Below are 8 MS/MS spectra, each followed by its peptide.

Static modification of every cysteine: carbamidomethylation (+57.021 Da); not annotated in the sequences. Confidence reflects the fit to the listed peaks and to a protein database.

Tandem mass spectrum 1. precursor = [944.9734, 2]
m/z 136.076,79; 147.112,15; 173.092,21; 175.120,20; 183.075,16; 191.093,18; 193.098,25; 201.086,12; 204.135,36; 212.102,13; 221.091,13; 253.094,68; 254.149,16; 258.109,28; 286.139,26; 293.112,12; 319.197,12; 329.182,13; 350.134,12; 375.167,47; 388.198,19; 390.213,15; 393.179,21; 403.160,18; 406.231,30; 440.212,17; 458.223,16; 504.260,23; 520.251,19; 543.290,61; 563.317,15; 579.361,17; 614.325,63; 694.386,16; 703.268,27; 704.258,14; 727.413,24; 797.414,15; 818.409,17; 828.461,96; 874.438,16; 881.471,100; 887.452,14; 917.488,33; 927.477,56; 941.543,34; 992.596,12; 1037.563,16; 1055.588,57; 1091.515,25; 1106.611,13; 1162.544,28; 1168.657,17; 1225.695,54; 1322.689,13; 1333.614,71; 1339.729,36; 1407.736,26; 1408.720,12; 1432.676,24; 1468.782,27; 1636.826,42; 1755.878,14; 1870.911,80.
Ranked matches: {"EAGYENGLNITLAHSTAK": "99%"}
Cleavages seen: 15 of 17; Protein: Glutathione-binding protein GsiB (gsiB, A0ABY3Z012); Protein positions: 402-419
Peak assignments:
m/z 136.076,79 [imm. Y]; 147.112,15 [y1]; 173.092,21 [a2]; 175.120,20 [?]; 183.075,16 [b2-H2O]; 191.093,18 [?]; 193.098,25 [internal GY-CO]; 201.086,12 [b2]; 204.135,36 [?]; 212.102,13 [?]; 221.091,13 [internal GY]; 253.094,68 [?]; 254.149,16 [?]; 258.109,28 [b3]; 286.139,26 [?]; 293.112,12 [internal YE]; 319.197,12 [y3]; 329.182,13 [internal NIT]; 350.134,12 [internal GYE]; 375.167,47 [?]; 388.198,19 [?]; 390.213,15 [?]; 393.179,21 [?]; 403.160,18 [b4-H2O]; 406.231,30 [y4]; 440.212,17 [?]; 458.223,16 [?]; 504.260,23 [?]; 520.251,19 [?]; 543.290,61 [y5]; 563.317,15 [?]; 579.361,17 [?]; 614.325,63 [y6]; 694.386,16 [?]; 703.268,27 [b7-H2O]; 704.258,14 [b7-NH3]; 727.413,24 [y7]; 797.414,15 [?]; 818.409,17 [?]; 828.461,96 [y8]; 874.438,16 [?]; 881.471,100 [?]; 887.452,14 [?]; 917.488,33 [?]; 927.477,56 [?]; 941.543,34 [y9]; 992.596,12 [?]; 1037.563,16 [y10-H2O]; 1055.588,57 [y10]; 1091.515,25 [?]; 1106.611,13 [?]; 1162.544,28 [b11]; 1168.657,17 [y11]; 1225.695,54 [y12]; 1322.689,13 [?]; 1333.614,71 [?]; 1339.729,36 [y13]; 1407.736,26 [?]; 1408.720,12 [?]; 1432.676,24 [?]; 1468.782,27 [y14]; 1636.826,42 [?]; 1755.878,14 [?]; 1870.911,80 [?].

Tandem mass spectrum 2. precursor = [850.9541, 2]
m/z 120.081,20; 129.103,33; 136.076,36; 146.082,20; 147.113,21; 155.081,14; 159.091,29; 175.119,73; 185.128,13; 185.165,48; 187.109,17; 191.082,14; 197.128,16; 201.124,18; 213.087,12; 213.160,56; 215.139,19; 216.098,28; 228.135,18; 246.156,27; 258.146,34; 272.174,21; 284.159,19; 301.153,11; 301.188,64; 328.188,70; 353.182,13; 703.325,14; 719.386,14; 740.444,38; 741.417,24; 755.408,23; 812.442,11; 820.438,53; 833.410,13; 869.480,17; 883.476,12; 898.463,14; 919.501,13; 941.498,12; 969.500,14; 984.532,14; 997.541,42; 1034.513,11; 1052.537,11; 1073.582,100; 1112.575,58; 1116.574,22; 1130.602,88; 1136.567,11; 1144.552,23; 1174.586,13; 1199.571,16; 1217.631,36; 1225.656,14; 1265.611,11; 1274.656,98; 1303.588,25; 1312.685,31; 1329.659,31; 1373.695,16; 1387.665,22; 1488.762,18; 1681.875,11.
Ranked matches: {"VLDVGSGPGVTSCLLAR": "99%"}
Cleavages seen: 11 of 16; Protein: C-methyltransferase CouO (couO1, A0ABY3YUZ8); Protein positions: 81-97
Peak assignments:
m/z 120.081,20 [?]; 129.103,33 [?]; 136.076,36 [?]; 146.082,20 [?]; 147.113,21 [?]; 155.081,14 [internal GP]; 159.091,29 [?]; 175.119,73 [y1]; 185.128,13 [internal LA]; 185.165,48 [a2]; 187.109,17 [?]; 191.082,14 [?]; 197.128,16 [?]; 201.124,18 [internal VT]; 213.087,12 [?]; 213.160,56 [b2]; 215.139,19 [?]; 216.098,28 [?]; 228.135,18 [?]; 246.156,27 [y2]; 258.146,34 [internal GVT]; 272.174,21 [?]; 284.159,19 [?]; 301.153,11 [internal VGSG]; 301.188,64 [?]; 328.188,70 [b3]; 353.182,13 [?]; 703.325,14 [?]; 719.386,14 [y6]; 740.444,38 [?]; 741.417,24 [?]; 755.408,23 [?]; 812.442,11 [?]; 820.438,53 [y7]; 833.410,13 [?]; 869.480,17 [?]; 883.476,12 [?]; 898.463,14 [?]; 919.501,13 [y8]; 941.498,12 [?]; 969.500,14 [?]; 984.532,14 [?]; 997.541,42 [?]; 1034.513,11 [?]; 1052.537,11 [?]; 1073.582,100 [y10]; 1112.575,58 [?]; 1116.574,22 [?]; 1130.602,88 [y11]; 1136.567,11 [?]; 1144.552,23 [?]; 1174.586,13 [?]; 1199.571,16 [?]; 1217.631,36 [y12]; 1225.656,14 [?]; 1265.611,11 [?]; 1274.656,98 [y13]; 1303.588,25 [?]; 1312.685,31 [?]; 1329.659,31 [?]; 1373.695,16 [?]; 1387.665,22 [?]; 1488.762,18 [y15]; 1681.875,11 [?].

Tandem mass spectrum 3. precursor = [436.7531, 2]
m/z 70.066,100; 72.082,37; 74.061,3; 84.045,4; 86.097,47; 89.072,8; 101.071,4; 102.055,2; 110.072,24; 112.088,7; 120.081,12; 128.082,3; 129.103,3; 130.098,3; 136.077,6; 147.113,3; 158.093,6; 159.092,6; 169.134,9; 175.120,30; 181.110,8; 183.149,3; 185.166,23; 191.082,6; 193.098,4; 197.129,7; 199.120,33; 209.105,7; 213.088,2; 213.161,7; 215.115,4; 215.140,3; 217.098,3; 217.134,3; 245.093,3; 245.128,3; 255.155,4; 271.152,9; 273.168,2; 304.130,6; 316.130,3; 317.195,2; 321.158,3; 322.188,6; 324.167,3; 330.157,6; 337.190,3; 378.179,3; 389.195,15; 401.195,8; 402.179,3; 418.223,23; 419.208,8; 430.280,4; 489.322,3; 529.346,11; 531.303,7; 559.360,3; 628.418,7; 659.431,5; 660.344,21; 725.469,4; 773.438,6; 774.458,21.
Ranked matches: {"VLELWGR": "99%"}
Cleavages seen: 5 of 6; Protein: Pup--protein ligase (pafA, A0ABY3Z9S6); Protein positions: 303-309
Peak assignments:
m/z 70.066,100 [?]; 72.082,37 [imm. V]; 74.061,3 [?]; 84.045,4 [imm. E-H2O]; 86.097,47 [imm. L/I]; 89.072,8 [?]; 101.071,4 [?]; 102.055,2 [imm. E]; 110.072,24 [?]; 112.088,7 [imm. R-NH3]; 120.081,12 [?]; 128.082,3 [?]; 129.103,3 [?]; 130.098,3 [?]; 136.077,6 [?]; 147.113,3 [?]; 158.093,6 [y1-NH3]; 159.092,6 [imm. W]; 169.134,9 [?]; 175.120,30 [y1]; 181.110,8 [?]; 183.149,3 [?]; 185.166,23 [a2]; 191.082,6 [?]; 193.098,4 [?]; 197.129,7 [?]; 199.120,33 [?]; 209.105,7 [?]; 213.088,2 [?]; 213.161,7 [b2]; 215.115,4 [y2-NH3]; 215.140,3 [?]; 217.098,3 [?]; 217.134,3 [?]; 245.093,3 [?]; 245.128,3 [?]; 255.155,4 [?]; 271.152,9 [?]; 273.168,2 [?]; 304.130,6 [?]; 316.130,3 [?]; 317.195,2 [?]; 321.158,3 [?]; 322.188,6 [?]; 324.167,3 [?]; 330.157,6 [?]; 337.190,3 [?]; 378.179,3 [?]; 389.195,15 [?]; 401.195,8 [y3-NH3]; 402.179,3 [?]; 418.223,23 [y3]; 419.208,8 [?]; 430.280,4 [?]; 489.322,3 [?]; 529.346,11 [?]; 531.303,7 [y4]; 559.360,3 [?]; 628.418,7 [?]; 659.431,5 [?]; 660.344,21 [y5]; 725.469,4 [?]; 773.438,6 [y6]; 774.458,21 [?].

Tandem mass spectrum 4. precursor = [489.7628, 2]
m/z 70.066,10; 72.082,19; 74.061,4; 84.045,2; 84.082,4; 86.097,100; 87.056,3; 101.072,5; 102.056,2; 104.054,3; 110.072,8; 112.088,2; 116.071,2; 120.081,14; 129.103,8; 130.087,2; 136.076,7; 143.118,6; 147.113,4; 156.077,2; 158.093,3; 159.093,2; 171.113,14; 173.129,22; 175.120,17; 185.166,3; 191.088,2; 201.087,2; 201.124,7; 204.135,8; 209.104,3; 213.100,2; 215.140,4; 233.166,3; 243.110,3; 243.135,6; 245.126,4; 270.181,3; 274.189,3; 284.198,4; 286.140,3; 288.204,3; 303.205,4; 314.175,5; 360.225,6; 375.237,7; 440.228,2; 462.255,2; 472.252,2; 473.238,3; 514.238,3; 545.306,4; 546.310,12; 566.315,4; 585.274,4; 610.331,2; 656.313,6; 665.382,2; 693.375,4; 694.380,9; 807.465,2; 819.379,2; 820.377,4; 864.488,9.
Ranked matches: {"GANAVLMFR": "95%"}
Cleavages seen: 4 of 8; Protein: UPF0145 protein SRIMR7_17345 (SRIMR7_17345, A0ABY3Z337); Protein positions: 88-96
Peak assignments:
m/z 70.066,10 [?]; 72.082,19 [imm. V]; 74.061,4 [?]; 84.045,2 [?]; 84.082,4 [?]; 86.097,100 [imm. L/I]; 87.056,3 [imm. N]; 101.072,5 [a2]; 102.056,2 [?]; 104.054,3 [imm. M]; 110.072,8 [?]; 112.088,2 [imm. R-NH3]; 116.071,2 [?]; 120.081,14 [imm. F]; 129.103,8 [?]; 130.087,2 [?]; 136.076,7 [?]; 143.118,6 [internal AV-CO]; 147.113,4 [?]; 156.077,2 [?]; 158.093,3 [y1-NH3]; 159.093,2 [?]; 171.113,14 [internal AV]; 173.129,22 [?]; 175.120,17 [y1]; 185.166,3 [?]; 191.088,2 [?]; 201.087,2 [?]; 201.124,7 [?]; 204.135,8 [?]; 209.104,3 [?]; 213.100,2 [?]; 215.140,4 [?]; 233.166,3 [?]; 243.110,3 [b3]; 243.135,6 [?]; 245.126,4 [?]; 270.181,3 [?]; 274.189,3 [?]; 284.198,4 [internal AVL]; 286.140,3 [?]; 288.204,3 [?]; 303.205,4 [?]; 314.175,5 [?]; 360.225,6 [?]; 375.237,7 [?]; 440.228,2 [?]; 462.255,2 [?]; 472.252,2 [?]; 473.238,3 [?]; 514.238,3 [?]; 545.306,4 [?]; 546.310,12 [?]; 566.315,4 [y4]; 585.274,4 [?]; 610.331,2 [?]; 656.313,6 [?]; 665.382,2 [y5]; 693.375,4 [?]; 694.380,9 [?]; 807.465,2 [?]; 819.379,2 [?]; 820.377,4 [?]; 864.488,9 [?].

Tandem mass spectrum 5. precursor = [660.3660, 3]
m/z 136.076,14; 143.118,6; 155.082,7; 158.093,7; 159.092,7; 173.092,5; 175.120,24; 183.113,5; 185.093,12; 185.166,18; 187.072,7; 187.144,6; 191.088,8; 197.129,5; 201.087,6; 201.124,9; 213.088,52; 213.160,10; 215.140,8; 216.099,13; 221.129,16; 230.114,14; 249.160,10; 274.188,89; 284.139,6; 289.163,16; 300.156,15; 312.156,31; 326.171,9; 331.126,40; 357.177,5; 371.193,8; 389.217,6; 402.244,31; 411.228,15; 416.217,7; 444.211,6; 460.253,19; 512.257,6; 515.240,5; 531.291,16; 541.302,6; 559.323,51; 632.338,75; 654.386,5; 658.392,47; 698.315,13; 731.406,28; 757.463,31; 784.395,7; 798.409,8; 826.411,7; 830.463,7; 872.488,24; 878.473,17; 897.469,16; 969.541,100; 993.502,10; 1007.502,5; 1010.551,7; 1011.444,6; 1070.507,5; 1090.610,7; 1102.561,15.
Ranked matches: {"VIGELAAEGGLPDVVVADVR": "99%"}
Cleavages seen: 12 of 19; Protein: Transcriptional regulatory protein DegU (degU12, A0ABY3Z5P9); Protein positions: 40-59
Peak assignments:
m/z 136.076,14 [?]; 143.118,6 [?]; 155.082,7 [?]; 158.093,7 [y1-NH3]; 159.092,7 [?]; 173.092,5 [internal AE-CO]; 175.120,24 [y1]; 183.113,5 [?]; 185.093,12 [internal PD-CO]; 185.166,18 [a2]; 187.072,7 [internal GE]; 187.144,6 [?]; 191.088,8 [?]; 197.129,5 [?]; 201.087,6 [internal AE]; 201.124,9 [?]; 213.088,52 [internal PD]; 213.160,10 [b2]; 215.140,8 [?]; 216.099,13 [?]; 221.129,16 [?]; 230.114,14 [?]; 249.160,10 [?]; 274.188,89 [y2]; 284.139,6 [?]; 289.163,16 [?]; 300.156,15 [internal IGE]; 312.156,31 [internal PDV]; 326.171,9 [internal LPD]; 331.126,40 [?]; 357.177,5 [internal EGGL]; 371.193,8 [internal GELA]; 389.217,6 [y3]; 402.244,31 [?]; 411.228,15 [internal PDVV]; 416.217,7 [?]; 444.211,6 [?]; 460.253,19 [y4]; 512.257,6 [?]; 515.240,5 [?]; 531.291,16 [?]; 541.302,6 [?]; 559.323,51 [y5]; 632.338,75 [?]; 654.386,5 [b7]; 658.392,47 [y6]; 698.315,13 [?]; 731.406,28 [?]; 757.463,31 [y7]; 784.395,7 [?]; 798.409,8 [?]; 826.411,7 [?]; 830.463,7 [?]; 872.488,24 [y8]; 878.473,17 [?]; 897.469,16 [b10]; 969.541,100 [y9]; 993.502,10 [?]; 1007.502,5 [?]; 1010.551,7 [b11]; 1011.444,6 [?]; 1070.507,5 [?]; 1090.610,7 [?]; 1102.561,15 [?].

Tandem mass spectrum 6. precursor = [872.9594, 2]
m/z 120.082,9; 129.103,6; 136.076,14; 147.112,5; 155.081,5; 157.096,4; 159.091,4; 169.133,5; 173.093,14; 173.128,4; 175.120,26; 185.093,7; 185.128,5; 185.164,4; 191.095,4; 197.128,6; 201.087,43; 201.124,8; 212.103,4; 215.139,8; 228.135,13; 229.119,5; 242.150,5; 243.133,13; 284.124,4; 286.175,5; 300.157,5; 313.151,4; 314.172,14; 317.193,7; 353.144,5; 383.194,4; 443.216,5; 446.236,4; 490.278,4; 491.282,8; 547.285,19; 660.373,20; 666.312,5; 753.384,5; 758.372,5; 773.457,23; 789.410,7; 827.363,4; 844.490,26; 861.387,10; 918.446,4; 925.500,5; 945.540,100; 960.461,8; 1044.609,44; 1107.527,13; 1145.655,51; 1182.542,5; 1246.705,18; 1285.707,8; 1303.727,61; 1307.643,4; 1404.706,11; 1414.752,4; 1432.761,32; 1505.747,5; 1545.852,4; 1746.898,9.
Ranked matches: {"LNIPTVFVSGGPMEAGR": "90%"}
Cleavages seen: 7 of 16; Protein: Dihydroxy-acid dehydratase (ilvD, A0ABY3Z167); Protein positions: 146-162
Peak assignments:
m/z 120.082,9 [imm. F]; 129.103,6 [?]; 136.076,14 [?]; 147.112,5 [?]; 155.081,5 [?]; 157.096,4 [?]; 159.091,4 [?]; 169.133,5 [?]; 173.093,14 [?]; 173.128,4 [?]; 175.120,26 [y1]; 185.093,7 [?]; 185.128,5 [?]; 185.164,4 [?]; 191.095,4 [?]; 197.128,6 [?]; 201.087,43 [?]; 201.124,8 [?]; 212.103,4 [?]; 215.139,8 [?]; 228.135,13 [b2]; 229.119,5 [?]; 242.150,5 [?]; 243.133,13 [?]; 284.124,4 [?]; 286.175,5 [?]; 300.157,5 [?]; 313.151,4 [?]; 314.172,14 [?]; 317.193,7 [?]; 353.144,5 [?]; 383.194,4 [?]; 443.216,5 [?]; 446.236,4 [?]; 490.278,4 [?]; 491.282,8 [?]; 547.285,19 [?]; 660.373,20 [?]; 666.312,5 [?]; 753.384,5 [?]; 758.372,5 [?]; 773.457,23 [?]; 789.410,7 [?]; 827.363,4 [?]; 844.490,26 [?]; 861.387,10 [y9]; 918.446,4 [?]; 925.500,5 [?]; 945.540,100 [?]; 960.461,8 [y10]; 1044.609,44 [?]; 1107.527,13 [y11]; 1145.655,51 [?]; 1182.542,5 [?]; 1246.705,18 [?]; 1285.707,8 [?]; 1303.727,61 [?]; 1307.643,4 [y13]; 1404.706,11 [y14]; 1414.752,4 [?]; 1432.761,32 [?]; 1505.747,5 [?]; 1545.852,4 [?]; 1746.898,9 [?].

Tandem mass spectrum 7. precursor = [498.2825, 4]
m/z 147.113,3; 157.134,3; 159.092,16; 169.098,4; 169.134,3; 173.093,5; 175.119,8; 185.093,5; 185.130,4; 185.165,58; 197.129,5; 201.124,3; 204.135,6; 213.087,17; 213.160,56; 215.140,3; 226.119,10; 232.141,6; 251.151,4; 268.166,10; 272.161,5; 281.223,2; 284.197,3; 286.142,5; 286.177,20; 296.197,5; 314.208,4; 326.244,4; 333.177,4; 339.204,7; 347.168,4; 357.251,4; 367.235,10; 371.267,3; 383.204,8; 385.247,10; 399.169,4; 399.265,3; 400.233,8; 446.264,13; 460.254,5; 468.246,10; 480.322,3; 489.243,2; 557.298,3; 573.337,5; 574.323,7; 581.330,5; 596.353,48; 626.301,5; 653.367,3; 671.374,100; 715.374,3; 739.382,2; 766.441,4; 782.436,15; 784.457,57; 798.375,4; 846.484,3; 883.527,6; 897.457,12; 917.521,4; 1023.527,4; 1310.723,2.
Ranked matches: {"LHPVVTAQAAATSAVLLDGR": "90%"}
Cleavages seen: 8 of 19; Protein: F420-dependent glucose-6-phosphate dehydrogenase (fgd4, A0ABY3YWL5); Protein positions: 78-97
Peak assignments:
m/z 147.113,3 [?]; 157.134,3 [?]; 159.092,16 [?]; 169.098,4 [?]; 169.134,3 [?]; 173.093,5 [?]; 175.119,8 [y1]; 185.093,5 [?]; 185.130,4 [?]; 185.165,58 [?]; 197.129,5 [?]; 201.124,3 [?]; 204.135,6 [?]; 213.087,17 [?]; 213.160,56 [?]; 215.140,3 [?]; 226.119,10 [?]; 232.141,6 [y2]; 251.151,4 [b2]; 268.166,10 [?]; 272.161,5 [?]; 281.223,2 [?]; 284.197,3 [?]; 286.142,5 [?]; 286.177,20 [?]; 296.197,5 [?]; 314.208,4 [?]; 326.244,4 [?]; 333.177,4 [?]; 339.204,7 [?]; 347.168,4 [y3]; 357.251,4 [?]; 367.235,10 [?]; 371.267,3 [?]; 383.204,8 [?]; 385.247,10 [?]; 399.169,4 [?]; 399.265,3 [?]; 400.233,8 [?]; 446.264,13 [?]; 460.254,5 [y4]; 468.246,10 [?]; 480.322,3 [?]; 489.243,2 [?]; 557.298,3 [?]; 573.337,5 [y5]; 574.323,7 [?]; 581.330,5 [?]; 596.353,48 [?]; 626.301,5 [?]; 653.367,3 [?]; 671.374,100 [?]; 715.374,3 [?]; 739.382,2 [?]; 766.441,4 [?]; 782.436,15 [?]; 784.457,57 [?]; 798.375,4 [?]; 846.484,3 [b8]; 883.527,6 [?]; 897.457,12 [?]; 917.521,4 [b9]; 1023.527,4 [?]; 1310.723,2 [?].

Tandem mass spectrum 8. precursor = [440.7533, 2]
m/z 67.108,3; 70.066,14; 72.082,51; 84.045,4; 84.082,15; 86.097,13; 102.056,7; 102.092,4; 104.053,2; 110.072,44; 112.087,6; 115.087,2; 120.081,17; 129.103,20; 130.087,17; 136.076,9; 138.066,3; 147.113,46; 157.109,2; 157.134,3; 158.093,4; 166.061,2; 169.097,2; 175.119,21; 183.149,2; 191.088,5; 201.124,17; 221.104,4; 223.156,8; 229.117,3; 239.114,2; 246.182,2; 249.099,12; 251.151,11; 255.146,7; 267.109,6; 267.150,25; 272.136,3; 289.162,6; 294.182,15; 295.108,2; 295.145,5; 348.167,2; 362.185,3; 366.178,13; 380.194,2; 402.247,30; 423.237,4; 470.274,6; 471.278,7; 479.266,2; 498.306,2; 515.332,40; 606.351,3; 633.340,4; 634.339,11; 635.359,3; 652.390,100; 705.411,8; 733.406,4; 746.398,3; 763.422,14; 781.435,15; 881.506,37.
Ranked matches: {"VEHLLNR": "99%"}
Cleavages seen: 6 of 6; Protein: Glycerol-3-phosphate dehydrogenase (glpD1, A0ABY3Z5Z3); Protein positions: 438-444
Peak assignments:
m/z 67.108,3 [?]; 70.066,14 [?]; 72.082,51 [imm. V]; 84.045,4 [imm. E-H2O]; 84.082,15 [?]; 86.097,13 [imm. L/I]; 102.056,7 [imm. E]; 102.092,4 [?]; 104.053,2 [?]; 110.072,44 [imm. H]; 112.087,6 [imm. R-NH3]; 115.087,2 [?]; 120.081,17 [?]; 129.103,20 [?]; 130.087,17 [?]; 136.076,9 [?]; 138.066,3 [?]; 147.113,46 [?]; 157.109,2 [y1-H2O]; 157.134,3 [?]; 158.093,4 [y1-NH3]; 166.061,2 [?]; 169.097,2 [?]; 175.119,21 [y1]; 183.149,2 [?]; 191.088,5 [?]; 201.124,17 [a2]; 221.104,4 [?]; 223.156,8 [internal HL-CO]; 229.117,3 [b2]; 239.114,2 [internal EH-CO]; 246.182,2 [?]; 249.099,12 [internal EH-H2O]; 251.151,11 [internal HL]; 255.146,7 [?]; 267.109,6 [internal EH]; 267.150,25 [?]; 272.136,3 [y2-NH3]; 289.162,6 [y2]; 294.182,15 [?]; 295.108,2 [?]; 295.145,5 [?]; 348.167,2 [b3-H2O]; 362.185,3 [internal EHL-H2O]; 366.178,13 [b3]; 380.194,2 [internal EHL]; 402.247,30 [y3]; 423.237,4 [?]; 470.274,6 [?]; 471.278,7 [?]; 479.266,2 [b4]; 498.306,2 [y4-NH3]; 515.332,40 [y4]; 606.351,3 [?]; 633.340,4 [?]; 634.339,11 [?]; 635.359,3 [y5-NH3]; 652.390,100 [y5]; 705.411,8 [?]; 733.406,4 [?]; 746.398,3 [?]; 763.422,14 [y6-H2O]; 781.435,15 [y6]; 881.506,37 [?].

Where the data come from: Sample: Streptomyces rimosus subsp. rimosus. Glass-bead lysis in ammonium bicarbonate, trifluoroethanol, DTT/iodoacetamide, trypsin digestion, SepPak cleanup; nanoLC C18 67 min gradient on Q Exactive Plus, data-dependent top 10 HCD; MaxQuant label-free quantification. Protease used: trypsin. Multiply charged fragments may be listed at their singly charged m/z, since the data were charge-deconvoluted.